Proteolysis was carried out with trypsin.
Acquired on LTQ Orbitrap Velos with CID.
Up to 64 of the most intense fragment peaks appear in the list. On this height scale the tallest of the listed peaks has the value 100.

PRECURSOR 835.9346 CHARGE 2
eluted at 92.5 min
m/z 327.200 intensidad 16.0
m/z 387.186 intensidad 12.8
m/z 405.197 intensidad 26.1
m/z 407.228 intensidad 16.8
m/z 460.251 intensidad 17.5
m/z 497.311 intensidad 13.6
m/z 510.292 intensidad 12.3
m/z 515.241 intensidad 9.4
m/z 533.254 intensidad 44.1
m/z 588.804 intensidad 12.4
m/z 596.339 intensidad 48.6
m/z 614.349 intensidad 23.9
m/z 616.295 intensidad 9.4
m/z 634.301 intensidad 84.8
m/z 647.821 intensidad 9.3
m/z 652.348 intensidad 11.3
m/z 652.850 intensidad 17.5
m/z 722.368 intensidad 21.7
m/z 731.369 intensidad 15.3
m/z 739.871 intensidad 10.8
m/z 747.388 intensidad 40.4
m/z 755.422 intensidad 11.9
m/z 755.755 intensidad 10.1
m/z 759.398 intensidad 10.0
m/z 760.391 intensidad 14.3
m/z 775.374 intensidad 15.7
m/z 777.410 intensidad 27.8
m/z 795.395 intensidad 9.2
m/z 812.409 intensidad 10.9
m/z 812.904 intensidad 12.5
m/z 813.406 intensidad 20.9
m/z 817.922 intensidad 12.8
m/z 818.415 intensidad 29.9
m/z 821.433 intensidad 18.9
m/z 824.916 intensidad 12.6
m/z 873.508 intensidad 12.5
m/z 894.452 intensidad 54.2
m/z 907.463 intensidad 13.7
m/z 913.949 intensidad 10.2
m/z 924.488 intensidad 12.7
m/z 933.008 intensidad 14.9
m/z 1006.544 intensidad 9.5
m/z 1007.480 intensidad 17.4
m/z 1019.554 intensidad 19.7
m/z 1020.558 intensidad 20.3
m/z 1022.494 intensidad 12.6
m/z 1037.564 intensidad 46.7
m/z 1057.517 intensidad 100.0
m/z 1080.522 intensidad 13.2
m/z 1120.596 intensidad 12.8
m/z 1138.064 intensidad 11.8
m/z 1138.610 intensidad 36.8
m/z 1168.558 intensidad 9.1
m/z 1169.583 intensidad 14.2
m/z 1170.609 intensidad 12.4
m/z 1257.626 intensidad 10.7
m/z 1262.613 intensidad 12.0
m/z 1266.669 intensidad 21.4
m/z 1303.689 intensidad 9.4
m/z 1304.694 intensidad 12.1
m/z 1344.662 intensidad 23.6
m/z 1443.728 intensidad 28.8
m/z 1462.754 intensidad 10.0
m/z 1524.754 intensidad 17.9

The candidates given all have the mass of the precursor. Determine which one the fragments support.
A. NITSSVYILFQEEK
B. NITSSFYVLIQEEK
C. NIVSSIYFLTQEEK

Option C. Count the b and y ions that match: 7 for A, 7 for B and 19 for C.

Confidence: confident
Peak labels:
ion	m/z
y8	1057.517
y5	634.301
y7	894.452
b6-H2O	596.339
b9	1037.564
y4	533.254
y6	747.388
b10	1138.610
y12	1443.728
b7	777.410
y3	405.197
b6	614.349
y11	1344.662
y12^2	722.368
b11	1266.669
b9-H2O iso1	1020.558
b9-H2O	1019.554
b13	1524.754
b3	327.200
b7-NH3	760.391
y3-H2O	387.186
b10-H2O	1120.596
b8	924.488
y9	1170.609
y10	1257.626
b7-H2O	759.398
y4-H2O	515.241
y5-H2O	616.295